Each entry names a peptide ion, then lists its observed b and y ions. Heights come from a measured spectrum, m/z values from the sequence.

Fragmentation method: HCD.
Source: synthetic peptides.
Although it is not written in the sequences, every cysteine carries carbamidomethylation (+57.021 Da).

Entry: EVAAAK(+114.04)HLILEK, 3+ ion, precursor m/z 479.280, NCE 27
147.113; 1200 <y1>
229.118; 800 <b2>
276.155; 600 <y2>
300.155; 100 <b3>
376.737; 400 <y6^2>
389.239; 1200 <y3>
497.806; 1700 <y7^2>
502.324; 900 <y4>
533.324; 5098 <y8^2>
568.843; 5200 <y9^2>
604.362; 10000 <y10^2>
615.408; 800 <y5>
653.896; 400 <y11^2>
752.466; 1300 <y6>
994.604; 100 <y7>
1065.641; 100 <y8>

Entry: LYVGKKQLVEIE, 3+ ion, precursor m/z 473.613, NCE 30
148.060; 10000 <y1>
261.145; 1600 <y2>
277.155; 6602 <b2>
376.223; 500 <b3>
409.250; 100 <b7^2>
465.792; 200 <b8^2>
515.326; 300 <b9^2>
522.308; 300 <y9^2>
571.843; 1000 <y10^2>
579.848; 1500 <b10^2>
636.390; 300 <b11^2>
653.374; 400 <y11^2>
817.493; 200 <b7>
930.577; 200 <b8>
1043.609; 100 <y9>
1158.688; 400 <b10>

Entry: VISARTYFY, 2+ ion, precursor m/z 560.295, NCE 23
182.081; 1600 <y1>
213.160; 2900 <b2>
300.192; 200 <b3>
329.150; 1200 <y2>
396.224; 100 <b7^2>
454.219; 100 <y7^2>
469.758; 300 <b8^2>
510.761; 300 <y8^2>
527.330; 100 <b5>
628.378; 100 <b6>
749.362; 200 <y5>
791.441; 1600 <b7>
820.399; 400 <y6>
907.431; 10000 <y7>
938.509; 1801 <b8>
1020.515; 500 <y8>

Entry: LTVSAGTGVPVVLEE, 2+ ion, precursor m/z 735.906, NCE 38
148.060; 4119 <y1>
215.139; 10000 <b2>
277.103; 3333 <y2>
314.207; 784 <b3>
390.187; 1765 <y3>
401.239; 784 <b4>
472.277; 392 <b5>
489.255; 588 <y4>
529.298; 588 <b6>
685.377; 2549 <y6>
687.367; 1960 <b8>
786.436; 3530 <b9>
883.488; 392 <b10>
982.557; 1177 <b11>
1081.625; 392 <b12>

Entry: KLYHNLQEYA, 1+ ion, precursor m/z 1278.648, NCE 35
242.186; 300 <b2>
253.118; 300 <y2>
382.161; 200 <y3>
405.250; 1100 <b3>
542.309; 10000 <b4>
656.352; 5298 <b5>
769.436; 7202 <b6>
874.405; 4099 <y7>
897.494; 4600 <b7>
1026.537; 4800 <b8>
1037.469; 1200 <y8>
1150.553; 500 <y9>
1189.600; 3201 <b9>

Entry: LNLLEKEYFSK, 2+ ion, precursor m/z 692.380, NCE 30
147.113; 5000 <y1>
234.145; 9800 <y2>
356.224; 1300 <b6^2>
381.213; 6602 <y3>
522.274; 3101 <y8^2>
544.277; 7900 <y4>
578.816; 1400 <y9^2>
635.838; 10000 <y10^2>
673.319; 8901 <y5>
711.440; 1400 <b6>
801.414; 600 <y6>
840.483; 1100 <b7>
930.457; 700 <y7>
1003.546; 1000 <b8>
1043.541; 1100 <y8>
1150.614; 1300 <b9>
1237.646; 800 <b10>
1270.668; 2800 <y10>

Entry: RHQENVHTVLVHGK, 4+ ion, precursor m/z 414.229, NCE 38
147.113; 1700 <y1>
147.587; 4099 <b2^2>
171.100; 600 <y3^2>
204.134; 6001 <y2>
211.617; 1899 <b3^2>
220.634; 200 <y4^2>
276.138; 2100 <b4^2>
294.167; 6299 <b2>
301.151; 800 <b7^3>
333.159; 7100 <b5^2>
334.834; 400 <b8^3>
341.193; 10000 <y3>
367.856; 100 <b9^3>
382.694; 1600 <b6^2>
422.226; 1500 <b3>
440.262; 2500 <y4>
445.764; 200 <y8^2>
451.223; 2700 <b7^2>
501.747; 3501 <b8^2>
503.267; 100 <b13^3>
551.268; 2400 <b4>
553.346; 3000 <y5>
607.823; 600 <b10^2>
652.414; 1000 <y6>
665.311; 6401 <b5>
753.462; 600 <y7>
764.380; 5498 <b6>
890.521; 200 <y8>
901.439; 200 <b7>

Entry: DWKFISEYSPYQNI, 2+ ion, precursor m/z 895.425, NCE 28
132.102; 1000 <y1>
246.145; 3799 <y2>
302.114; 1200 <b2>
374.203; 2400 <y3>
430.208; 1700 <b3>
577.277; 3899 <b4>
634.320; 10000 <y5>
690.361; 5098 <b5>
721.352; 5898 <y6>
777.393; 1801 <b6>
906.436; 1700 <b7>
1069.499; 2600 <b8>
1100.490; 1000 <y9>
1156.531; 4299 <b9>
1416.647; 900 <b11>

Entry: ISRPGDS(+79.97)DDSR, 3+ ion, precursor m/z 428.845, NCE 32
175.119; 1400 <y1>
201.123; 200 <b2>
262.151; 10000 <y2>
357.224; 500 <b3>
377.178; 1500 <y3>
464.656; 500 <y8^2>
492.205; 400 <y4>
586.222; 3301 <y10^2>
626.326; 300 <b6>
659.203; 200 <y5>
928.304; 500 <y8>